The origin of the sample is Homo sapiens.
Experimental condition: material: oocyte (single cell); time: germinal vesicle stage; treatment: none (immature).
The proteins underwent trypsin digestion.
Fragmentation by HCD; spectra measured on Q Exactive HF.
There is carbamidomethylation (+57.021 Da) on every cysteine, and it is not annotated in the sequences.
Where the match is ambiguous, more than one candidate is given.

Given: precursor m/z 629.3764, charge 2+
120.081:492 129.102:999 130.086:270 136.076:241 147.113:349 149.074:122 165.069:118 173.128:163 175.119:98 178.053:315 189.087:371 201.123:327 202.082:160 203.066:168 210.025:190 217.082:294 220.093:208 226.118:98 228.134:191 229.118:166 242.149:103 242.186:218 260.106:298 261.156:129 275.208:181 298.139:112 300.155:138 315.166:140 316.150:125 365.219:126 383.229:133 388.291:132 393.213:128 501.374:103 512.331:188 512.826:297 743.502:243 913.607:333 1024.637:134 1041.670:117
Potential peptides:
1. SEQGLIEILKK (0.99)
Mass error: +3.4 ppm; Explained intensity: 46%; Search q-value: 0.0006; Protein match: Programmed cell death protein 5 (PDCD5, O14737); Location: 88-98; Organism: Homo sapiens; Cleavage: one end was not made by the enzyme; Order taken from the database: S1-E2, G4-L5, I6-E7
Interpreted peaks: 129.102 [y1-H2O] | 130.086 [y1-NH3] | 147.113 [y1] | 189.087 [a2] | 217.082 [b2] | 275.208 [y2] | 388.291 [y3] | 501.374 [y4] | 512.331 [y9-H2O 2+] | 512.826 [y9-NH3 2+] | 743.502 [y6] | 913.607 [y8] | 1024.637 [y9-NH3] | 1041.670 [y9]